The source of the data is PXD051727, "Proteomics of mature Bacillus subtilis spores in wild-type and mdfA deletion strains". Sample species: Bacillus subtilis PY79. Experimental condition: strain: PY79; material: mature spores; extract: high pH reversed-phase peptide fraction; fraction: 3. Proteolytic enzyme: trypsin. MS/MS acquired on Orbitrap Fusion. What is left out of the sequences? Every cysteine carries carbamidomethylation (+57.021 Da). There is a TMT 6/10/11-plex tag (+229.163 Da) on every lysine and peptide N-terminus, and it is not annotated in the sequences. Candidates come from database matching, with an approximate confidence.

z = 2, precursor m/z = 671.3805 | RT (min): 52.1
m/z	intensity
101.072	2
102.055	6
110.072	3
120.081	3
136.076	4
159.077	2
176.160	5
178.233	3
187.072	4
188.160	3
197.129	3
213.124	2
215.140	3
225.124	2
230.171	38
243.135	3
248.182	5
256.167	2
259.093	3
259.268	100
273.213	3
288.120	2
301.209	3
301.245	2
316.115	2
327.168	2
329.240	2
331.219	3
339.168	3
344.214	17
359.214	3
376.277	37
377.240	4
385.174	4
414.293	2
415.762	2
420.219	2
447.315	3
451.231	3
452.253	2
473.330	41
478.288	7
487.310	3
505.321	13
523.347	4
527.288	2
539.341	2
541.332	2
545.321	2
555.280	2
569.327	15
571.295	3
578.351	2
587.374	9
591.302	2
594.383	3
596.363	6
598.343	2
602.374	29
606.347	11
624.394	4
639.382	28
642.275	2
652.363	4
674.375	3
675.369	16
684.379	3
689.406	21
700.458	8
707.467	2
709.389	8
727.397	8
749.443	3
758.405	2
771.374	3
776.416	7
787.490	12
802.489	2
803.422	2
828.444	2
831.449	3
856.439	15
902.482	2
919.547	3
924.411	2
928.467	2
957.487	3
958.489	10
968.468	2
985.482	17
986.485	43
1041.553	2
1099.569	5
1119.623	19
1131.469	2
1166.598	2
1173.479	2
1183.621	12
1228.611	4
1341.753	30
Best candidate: ALMEEYK
Match probability: 0.90
Modified residues: only the fixed ones
Matched intensity: 17%
Backbone bonds with an ion: 5 of 6
Organism: Bacillus subtilis
Observed mass: 1340.746 Da
Stretches of unproven order: M3-E4
Annotation: 376.28 y1, 539.34 y2, 928.47 y5, 1041.55 y6, 301.21 b1, 414.29 b2, 674.38 b4, 803.42 b5, 273.21 a1, 1341.75 precursor, 102.06 E immonium, 136.08 Y immonium, 230.17 intact tag